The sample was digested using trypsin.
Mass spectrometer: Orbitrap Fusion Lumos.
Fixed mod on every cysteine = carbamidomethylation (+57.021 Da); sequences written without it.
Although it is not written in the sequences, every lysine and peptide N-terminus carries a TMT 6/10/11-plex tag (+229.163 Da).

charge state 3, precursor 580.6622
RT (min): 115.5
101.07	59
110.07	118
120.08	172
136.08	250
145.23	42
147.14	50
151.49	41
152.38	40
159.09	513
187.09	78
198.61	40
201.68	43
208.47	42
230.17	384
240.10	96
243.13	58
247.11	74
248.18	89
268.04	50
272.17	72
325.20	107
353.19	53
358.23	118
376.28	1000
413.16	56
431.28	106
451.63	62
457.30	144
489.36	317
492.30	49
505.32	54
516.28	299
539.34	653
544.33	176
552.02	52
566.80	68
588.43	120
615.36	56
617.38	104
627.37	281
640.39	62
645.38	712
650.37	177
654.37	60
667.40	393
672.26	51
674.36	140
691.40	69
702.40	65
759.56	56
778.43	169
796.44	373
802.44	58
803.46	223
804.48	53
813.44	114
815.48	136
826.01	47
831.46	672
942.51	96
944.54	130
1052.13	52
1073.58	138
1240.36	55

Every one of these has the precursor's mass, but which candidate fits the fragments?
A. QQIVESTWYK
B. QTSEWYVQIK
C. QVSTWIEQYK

The answer is C.

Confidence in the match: 99%
Peak labels: imm Q = 101.07, imm Y = 136.08, imm W = 159.09, whole tag = 230.17, int(IE) = 243.13, b1 = 358.23, y1 = 376.28, b2 = 457.30, y2 = 539.34, b3 = 544.33, a4 = 617.38, b4-H2O = 627.37, b4 = 645.38, y3-NH3 = 650.37, y3 = 667.40, y4-H2O = 778.43, y4 = 796.44, a5 = 803.46, b5-H2O = 813.44, b5 = 831.46, b6 = 944.54, b7 = 1073.58